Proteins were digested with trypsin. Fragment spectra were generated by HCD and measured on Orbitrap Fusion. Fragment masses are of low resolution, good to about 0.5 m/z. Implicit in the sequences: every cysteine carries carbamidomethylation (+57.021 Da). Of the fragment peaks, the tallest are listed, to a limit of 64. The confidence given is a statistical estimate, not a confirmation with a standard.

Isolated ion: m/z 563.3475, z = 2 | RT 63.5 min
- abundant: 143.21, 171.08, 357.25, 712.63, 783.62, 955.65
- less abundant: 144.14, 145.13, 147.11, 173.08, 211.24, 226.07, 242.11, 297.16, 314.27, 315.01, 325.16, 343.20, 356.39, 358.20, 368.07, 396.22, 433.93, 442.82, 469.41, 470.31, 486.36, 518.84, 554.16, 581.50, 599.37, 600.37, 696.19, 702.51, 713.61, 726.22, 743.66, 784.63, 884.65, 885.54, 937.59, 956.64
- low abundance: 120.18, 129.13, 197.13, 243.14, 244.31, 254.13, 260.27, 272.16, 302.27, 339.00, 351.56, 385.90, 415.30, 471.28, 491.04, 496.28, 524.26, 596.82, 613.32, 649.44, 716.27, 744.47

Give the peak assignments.
y1-H2O at 129.13; a2 at 143.21; y1 at 147.11; b2 at 171.08; b3 at 242.11; y2 at 260.27; b4-H2O at 325.16; b4 at 343.20; y3 at 357.25; y3 iso1 at 358.20; b5-H2O at 396.22; y8^2 at 442.82; y9-H2O^2 at 469.41; y4 at 470.31; y4 iso1 at 471.28; y5 at 599.37; y5 iso1 at 600.37; y6 at 712.63; y6 iso1 at 713.61; y7 at 783.62; y7 iso1 at 784.63; y8 at 884.65; y8 iso1 at 885.54; y9-H2O at 937.59; y9 at 955.65; y9 iso1 at 956.64

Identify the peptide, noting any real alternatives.
AVATALEIPLK - 99%

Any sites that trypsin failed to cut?
No, none.

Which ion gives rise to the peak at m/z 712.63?
The ion y6 accounts for m/z 712.63: the last 6 residues (LEIPLK), charge 1+.

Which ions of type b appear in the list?
b2, b3 and b4.